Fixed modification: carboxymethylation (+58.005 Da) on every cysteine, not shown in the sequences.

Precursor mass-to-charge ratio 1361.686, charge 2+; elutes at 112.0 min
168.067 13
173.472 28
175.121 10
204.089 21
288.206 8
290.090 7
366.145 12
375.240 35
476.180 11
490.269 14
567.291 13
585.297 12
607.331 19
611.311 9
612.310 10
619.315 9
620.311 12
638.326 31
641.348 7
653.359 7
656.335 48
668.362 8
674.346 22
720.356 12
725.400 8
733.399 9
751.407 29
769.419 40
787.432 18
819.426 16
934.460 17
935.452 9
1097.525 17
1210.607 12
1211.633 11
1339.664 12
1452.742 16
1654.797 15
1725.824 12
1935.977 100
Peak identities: y1 at 175.121, y2 at 288.206, y3 at 375.240, y4 at 490.269, y5 at 619.315, y6 at 720.356, y7 at 819.426, y8 at 934.460, y9 at 1097.525, y10 at 1210.607, y11 at 1339.664, y12 at 1452.742, y14 at 1654.797, y15 at 1725.824, y17 at 1935.977, b7 at 674.346, b8 at 787.432, b6-H2O at 585.297, b7-H2O at 656.335, b8-H2O at 769.419
Ranking:
1. GTETTLALPIASDLELYDVTEN(+0.98)SLR	confident, 99%
Modified residues: deamidation on N22
Chemical formula: C118H192N28O45
Intensity explained: 62%
Bonds covered: 16 of 24
Precursor neutral mass: 2721.357 Da
Residues the ladder does not order: G1-A7, P9-I10, S12-D13

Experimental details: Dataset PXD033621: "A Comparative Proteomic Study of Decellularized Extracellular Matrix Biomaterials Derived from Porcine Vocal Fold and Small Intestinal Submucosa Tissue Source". The specimen is from Sus scrofa. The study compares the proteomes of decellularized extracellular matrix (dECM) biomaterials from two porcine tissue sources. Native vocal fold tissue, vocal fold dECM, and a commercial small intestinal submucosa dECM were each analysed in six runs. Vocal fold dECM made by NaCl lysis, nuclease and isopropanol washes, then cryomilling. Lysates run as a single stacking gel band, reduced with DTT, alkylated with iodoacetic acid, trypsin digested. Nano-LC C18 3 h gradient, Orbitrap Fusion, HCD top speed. Conditions of this sample: material: small intestinal submucosa; treatment: decellularized (commercial). For digestion, trypsin was used. Spectra from Orbitrap Fusion.